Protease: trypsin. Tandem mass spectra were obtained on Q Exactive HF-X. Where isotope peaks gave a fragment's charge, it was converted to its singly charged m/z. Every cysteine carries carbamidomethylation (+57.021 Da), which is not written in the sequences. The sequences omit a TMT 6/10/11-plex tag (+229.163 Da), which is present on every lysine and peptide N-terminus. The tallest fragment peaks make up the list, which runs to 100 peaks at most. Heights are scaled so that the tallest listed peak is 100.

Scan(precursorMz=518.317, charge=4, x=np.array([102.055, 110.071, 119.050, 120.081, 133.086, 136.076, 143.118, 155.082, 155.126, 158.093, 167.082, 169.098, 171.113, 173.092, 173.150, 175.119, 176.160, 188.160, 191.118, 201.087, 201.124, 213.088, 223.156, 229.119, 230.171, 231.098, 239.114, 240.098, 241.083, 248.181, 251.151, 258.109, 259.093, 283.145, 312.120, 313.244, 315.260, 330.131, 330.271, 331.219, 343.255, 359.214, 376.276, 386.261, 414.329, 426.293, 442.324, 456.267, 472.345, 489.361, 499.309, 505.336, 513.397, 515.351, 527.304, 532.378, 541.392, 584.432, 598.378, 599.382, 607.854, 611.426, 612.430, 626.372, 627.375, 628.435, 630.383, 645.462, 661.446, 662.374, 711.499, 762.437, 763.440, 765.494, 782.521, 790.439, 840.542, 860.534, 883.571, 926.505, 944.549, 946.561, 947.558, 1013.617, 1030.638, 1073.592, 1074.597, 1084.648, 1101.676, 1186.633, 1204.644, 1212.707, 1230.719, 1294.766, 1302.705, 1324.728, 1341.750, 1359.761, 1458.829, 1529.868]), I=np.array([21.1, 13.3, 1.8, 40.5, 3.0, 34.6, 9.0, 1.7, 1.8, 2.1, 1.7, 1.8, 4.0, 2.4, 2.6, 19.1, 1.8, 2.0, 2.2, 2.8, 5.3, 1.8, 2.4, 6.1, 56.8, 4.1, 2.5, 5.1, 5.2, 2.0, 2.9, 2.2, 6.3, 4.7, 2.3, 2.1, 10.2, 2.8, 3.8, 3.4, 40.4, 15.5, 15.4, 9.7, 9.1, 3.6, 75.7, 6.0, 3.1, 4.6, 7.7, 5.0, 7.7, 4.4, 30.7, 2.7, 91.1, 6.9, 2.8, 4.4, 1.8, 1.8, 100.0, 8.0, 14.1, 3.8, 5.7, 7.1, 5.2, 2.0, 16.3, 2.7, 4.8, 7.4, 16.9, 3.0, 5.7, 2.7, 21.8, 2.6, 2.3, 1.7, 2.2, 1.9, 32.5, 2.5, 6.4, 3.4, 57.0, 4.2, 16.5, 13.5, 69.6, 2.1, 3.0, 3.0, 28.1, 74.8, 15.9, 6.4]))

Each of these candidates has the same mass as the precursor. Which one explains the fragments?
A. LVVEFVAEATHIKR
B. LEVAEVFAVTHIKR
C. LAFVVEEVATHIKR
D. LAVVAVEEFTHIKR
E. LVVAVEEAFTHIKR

E (LVVAVEEAFTHIKR).

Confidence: 0.99
Fragment assignments: 612.430 b4; 541.392 b3; 442.324 b2; 1359.761 y9; 1230.719 y8; 1101.676 y7; 230.171 tag ion; 120.081 F immonium; 343.255 b1; 1030.638 y6; 1341.750 y9-H2O; 883.571 y5; 102.055 E immonium; 175.119 y1; 782.521 y4; 711.499 b5; 1458.829 y10; 1212.707 y8-H2O; 110.071 H immonium; 315.260 a1; 414.329 a2; 143.118 internal VA-CO; 513.397 a3; 765.494 y4-NH3; 645.462 y3; 584.432 a4; 1529.868 y11; 259.093 internal EE; 229.119 internal VE; 840.542 b6; 201.124 internal VE-CO; 241.083 internal EE-H2O; 515.351 y2-NH3; 231.098 internal EE-CO; 171.113 internal VA; 628.435 y3-NH3; 1084.648 y7-NH3; 251.151 internal HI; 201.087 internal EA; 330.131 internal EEA; 532.378 y2; 239.114 internal TH; 223.156 internal HI-CO; 173.092 internal EA-CO; 312.120 internal EEA-H2O; 158.093 y1-NH3; 1013.617 y6-NH3